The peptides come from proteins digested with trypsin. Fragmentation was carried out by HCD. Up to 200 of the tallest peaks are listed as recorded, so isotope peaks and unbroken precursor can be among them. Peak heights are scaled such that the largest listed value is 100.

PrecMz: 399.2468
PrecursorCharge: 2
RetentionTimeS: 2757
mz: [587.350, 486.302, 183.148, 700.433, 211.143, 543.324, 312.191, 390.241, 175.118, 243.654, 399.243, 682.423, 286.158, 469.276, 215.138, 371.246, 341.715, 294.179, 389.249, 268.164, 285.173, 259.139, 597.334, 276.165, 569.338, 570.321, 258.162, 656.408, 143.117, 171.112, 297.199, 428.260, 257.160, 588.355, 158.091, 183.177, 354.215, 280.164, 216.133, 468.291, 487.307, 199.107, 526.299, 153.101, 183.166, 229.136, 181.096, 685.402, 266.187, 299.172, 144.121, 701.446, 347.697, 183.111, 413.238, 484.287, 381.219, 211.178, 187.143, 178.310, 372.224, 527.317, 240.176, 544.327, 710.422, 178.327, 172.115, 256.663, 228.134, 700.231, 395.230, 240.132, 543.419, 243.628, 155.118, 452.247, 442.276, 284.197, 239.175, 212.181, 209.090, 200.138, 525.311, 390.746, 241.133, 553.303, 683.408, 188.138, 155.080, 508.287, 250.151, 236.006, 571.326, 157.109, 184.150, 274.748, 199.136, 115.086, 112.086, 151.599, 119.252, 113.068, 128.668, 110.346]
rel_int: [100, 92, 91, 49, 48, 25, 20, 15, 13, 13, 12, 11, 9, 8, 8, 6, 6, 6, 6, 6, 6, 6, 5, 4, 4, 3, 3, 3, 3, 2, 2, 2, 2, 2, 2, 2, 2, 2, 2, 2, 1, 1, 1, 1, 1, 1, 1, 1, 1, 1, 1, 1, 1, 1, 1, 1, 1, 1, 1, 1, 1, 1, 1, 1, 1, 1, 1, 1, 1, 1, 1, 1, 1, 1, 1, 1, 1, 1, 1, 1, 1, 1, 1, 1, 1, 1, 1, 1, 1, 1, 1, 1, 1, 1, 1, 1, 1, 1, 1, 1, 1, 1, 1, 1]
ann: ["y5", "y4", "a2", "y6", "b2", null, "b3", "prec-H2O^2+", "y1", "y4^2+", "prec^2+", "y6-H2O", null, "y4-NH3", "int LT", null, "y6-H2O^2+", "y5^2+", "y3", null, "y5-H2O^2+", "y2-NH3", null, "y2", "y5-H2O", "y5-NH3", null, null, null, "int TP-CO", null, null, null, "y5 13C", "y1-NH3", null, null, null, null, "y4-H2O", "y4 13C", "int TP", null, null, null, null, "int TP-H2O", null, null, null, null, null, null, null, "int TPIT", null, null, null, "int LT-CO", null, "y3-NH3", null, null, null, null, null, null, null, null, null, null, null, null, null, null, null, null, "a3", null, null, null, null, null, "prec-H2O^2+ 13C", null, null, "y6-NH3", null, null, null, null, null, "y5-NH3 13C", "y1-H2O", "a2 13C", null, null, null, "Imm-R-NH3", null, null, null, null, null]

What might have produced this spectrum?
PLTPITR
Certainty: high, 99%